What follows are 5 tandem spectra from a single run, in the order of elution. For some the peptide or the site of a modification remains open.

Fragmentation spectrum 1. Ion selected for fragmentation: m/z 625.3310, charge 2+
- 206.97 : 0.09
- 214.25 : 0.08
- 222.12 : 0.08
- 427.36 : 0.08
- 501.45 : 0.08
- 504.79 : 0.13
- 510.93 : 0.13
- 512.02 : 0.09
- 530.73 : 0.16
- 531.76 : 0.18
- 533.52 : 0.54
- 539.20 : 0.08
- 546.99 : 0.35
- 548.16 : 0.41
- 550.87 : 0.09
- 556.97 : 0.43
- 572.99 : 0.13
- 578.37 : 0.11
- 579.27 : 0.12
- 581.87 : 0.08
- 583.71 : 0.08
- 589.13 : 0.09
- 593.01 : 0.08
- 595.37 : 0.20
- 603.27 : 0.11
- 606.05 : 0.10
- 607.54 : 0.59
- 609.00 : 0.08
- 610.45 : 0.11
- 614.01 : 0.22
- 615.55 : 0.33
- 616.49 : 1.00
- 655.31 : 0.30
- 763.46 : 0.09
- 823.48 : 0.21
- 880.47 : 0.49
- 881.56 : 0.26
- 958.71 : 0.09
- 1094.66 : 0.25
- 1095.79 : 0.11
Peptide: ALK[+57.0215]GPAPAHGHH [55%]; [+57.0215]-ALKGPAPAHGHH [10%]
Precursor neutral mass: 1248.647 Da
Explained peaks (first sequence): [(616.49, "precursor-H2O++"), (533.52, "y10++"), (880.47, "y9"), (548.16, "b11++"), (655.31, "y6"), (881.56, "y9 M+1"), (1094.66, "b11"), (823.48, "y8"), (595.37, "b6"), (1095.79, "b11 M+1"), (578.37, "b6-NH3"), (763.46, "b8"), (427.36, "b4")]

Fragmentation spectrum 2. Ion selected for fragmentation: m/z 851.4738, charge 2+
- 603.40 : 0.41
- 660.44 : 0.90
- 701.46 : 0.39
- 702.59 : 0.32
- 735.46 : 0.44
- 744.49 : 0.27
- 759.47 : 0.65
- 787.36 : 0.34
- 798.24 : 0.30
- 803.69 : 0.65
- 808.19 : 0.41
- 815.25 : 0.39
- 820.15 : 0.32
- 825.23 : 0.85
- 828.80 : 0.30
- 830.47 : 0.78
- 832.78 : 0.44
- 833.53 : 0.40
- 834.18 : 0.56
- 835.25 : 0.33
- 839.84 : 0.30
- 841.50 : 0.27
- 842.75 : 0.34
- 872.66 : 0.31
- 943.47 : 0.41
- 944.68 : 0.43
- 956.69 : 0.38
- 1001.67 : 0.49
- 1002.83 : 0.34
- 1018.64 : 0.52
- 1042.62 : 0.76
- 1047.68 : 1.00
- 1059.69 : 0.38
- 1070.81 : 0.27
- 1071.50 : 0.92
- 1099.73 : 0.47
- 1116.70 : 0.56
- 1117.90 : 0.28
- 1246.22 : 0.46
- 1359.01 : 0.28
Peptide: SKQLEDELVSLQK[+57.0215]K [65%]
Precursor neutral mass: 1700.933 Da
Explained peaks: [(660.44, "y5"), (830.47, "b7"), (1042.62, "b9"), (759.47, "y6"), (1116.70, "y9"), (1001.67, "y8"), (808.19, "y13++"), (943.47, "b8"), (701.46, "b6"), (842.75, "precursor-H2O++"), (1002.83, "y8 M+1"), (872.66, "y7"), (1359.01, "y11")]

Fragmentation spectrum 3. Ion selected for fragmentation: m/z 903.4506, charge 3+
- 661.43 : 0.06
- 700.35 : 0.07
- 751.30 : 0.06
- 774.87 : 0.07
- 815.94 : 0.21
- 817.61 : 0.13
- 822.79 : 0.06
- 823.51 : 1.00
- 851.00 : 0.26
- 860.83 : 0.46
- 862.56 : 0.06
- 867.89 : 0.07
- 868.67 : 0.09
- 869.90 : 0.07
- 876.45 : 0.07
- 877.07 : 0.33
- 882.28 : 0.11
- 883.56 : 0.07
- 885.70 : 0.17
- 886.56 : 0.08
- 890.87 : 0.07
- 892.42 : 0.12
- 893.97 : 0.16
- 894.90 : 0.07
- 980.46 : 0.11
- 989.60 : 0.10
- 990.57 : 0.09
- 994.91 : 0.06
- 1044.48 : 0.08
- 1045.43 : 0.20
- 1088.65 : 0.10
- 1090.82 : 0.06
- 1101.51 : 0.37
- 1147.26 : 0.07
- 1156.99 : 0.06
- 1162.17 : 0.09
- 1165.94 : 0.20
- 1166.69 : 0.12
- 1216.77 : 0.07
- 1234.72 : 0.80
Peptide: IQHELEEAEERADIAESQVN[+0.9840]KLR [35%]; IQHELEEAEERADIAESQ[+0.9840]VNKLR [10%]; LQHELEEAEERADIAESQ[+0.9840]VNKLR [10%]
Precursor neutral mass: 2707.330 Da
Explained peaks (first sequence): [(823.51, "b14-H2O++ or y21+++"), (1101.51, "y19++"), (1165.94, "y20++"), (1045.43, "y9"), (980.46, "y17++"), (1044.48, "y18++"), (1147.26, "b20++"), (867.89, "b15++")]

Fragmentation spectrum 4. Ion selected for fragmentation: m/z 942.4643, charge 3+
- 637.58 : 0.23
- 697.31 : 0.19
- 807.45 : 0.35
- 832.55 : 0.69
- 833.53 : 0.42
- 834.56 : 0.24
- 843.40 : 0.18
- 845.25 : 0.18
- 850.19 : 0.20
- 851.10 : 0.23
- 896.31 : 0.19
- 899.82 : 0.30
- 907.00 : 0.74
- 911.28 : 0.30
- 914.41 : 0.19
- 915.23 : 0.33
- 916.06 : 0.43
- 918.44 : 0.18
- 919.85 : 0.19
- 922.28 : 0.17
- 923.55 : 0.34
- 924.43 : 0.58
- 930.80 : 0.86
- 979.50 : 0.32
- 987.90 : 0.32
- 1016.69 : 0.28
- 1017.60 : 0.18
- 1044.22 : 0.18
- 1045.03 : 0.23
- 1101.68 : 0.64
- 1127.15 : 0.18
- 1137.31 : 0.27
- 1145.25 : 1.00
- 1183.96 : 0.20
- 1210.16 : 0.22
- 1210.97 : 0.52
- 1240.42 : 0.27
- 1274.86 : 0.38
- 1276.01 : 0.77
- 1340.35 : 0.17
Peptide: EFEMSNLQ[+0.9840]SKIEDEQALGMQLQKK [50%]; EFEMSN[+0.9840]LQSKIEDEQALGMQLQKK [30%]; EFEMSNLQSKIEDEQ[+0.9840]ALGMQLQKK [5%]; EFEMSNLQSKIEDEQALGMQLQKK selected as M+1 [5%]
Precursor neutral mass: 2824.371 Da
Explained peaks (first sequence): [(1145.25, "y20++"), (1276.01, "b22++"), (832.55, "y7"), (1101.68, "y19++"), (1210.97, "y21++"), (833.53, "y7 M+1"), (923.55, "y16++"), (987.90, "y17++"), (899.82, "y23+++"), (1016.69, "y9"), (637.58, "y11++"), (1045.03, "y18++"), (1017.60, "y9 M+1"), (1340.35, "b23++")]

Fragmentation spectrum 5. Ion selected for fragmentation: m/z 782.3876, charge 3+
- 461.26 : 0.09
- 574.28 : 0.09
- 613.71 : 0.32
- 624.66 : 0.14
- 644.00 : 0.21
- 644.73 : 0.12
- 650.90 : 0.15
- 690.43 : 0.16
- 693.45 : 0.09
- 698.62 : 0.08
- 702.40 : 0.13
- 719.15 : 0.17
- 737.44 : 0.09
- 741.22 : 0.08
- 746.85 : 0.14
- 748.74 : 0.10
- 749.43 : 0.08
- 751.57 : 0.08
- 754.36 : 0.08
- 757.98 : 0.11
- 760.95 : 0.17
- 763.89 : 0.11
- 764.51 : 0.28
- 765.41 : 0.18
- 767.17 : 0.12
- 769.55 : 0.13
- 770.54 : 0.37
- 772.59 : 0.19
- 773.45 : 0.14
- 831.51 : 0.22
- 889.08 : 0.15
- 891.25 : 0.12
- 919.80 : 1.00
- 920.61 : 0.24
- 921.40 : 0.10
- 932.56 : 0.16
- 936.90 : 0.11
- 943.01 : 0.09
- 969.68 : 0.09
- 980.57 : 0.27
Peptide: EN[+0.9840]KNLQQEISDLTEQIAEGGK [30%]; ENKN[+0.9840]LQQEISDLTEQIAEGGK [30%]; ENKNLQQ[+0.9840]EISDLTEQIAEGGK [15%]; ENKNLQ[+0.9840]QEISDLTEQIAEGGK [10%]
Precursor neutral mass: 2344.141 Da
Explained peaks (first sequence): [(831.51, "y8"), (932.56, "y9"), (650.90, "b11++"), (624.66, "y12++"), (702.40, "y7"), (757.98, "b13++"), (461.26, "y5"), (943.01, "b16++"), (574.28, "y6")]

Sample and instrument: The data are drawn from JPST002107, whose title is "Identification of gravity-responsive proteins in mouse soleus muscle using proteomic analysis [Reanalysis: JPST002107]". The sample material stems from Mus musculus. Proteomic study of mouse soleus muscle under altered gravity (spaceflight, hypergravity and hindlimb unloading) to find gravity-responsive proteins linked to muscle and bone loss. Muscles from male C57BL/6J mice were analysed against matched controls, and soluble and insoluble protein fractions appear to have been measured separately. Enzyme used for proteolysis: trypsin. Spectra were recorded on LTQ Orbitrap Elite using CID fragmentation. Fragment tolerance: 0.5 m/z.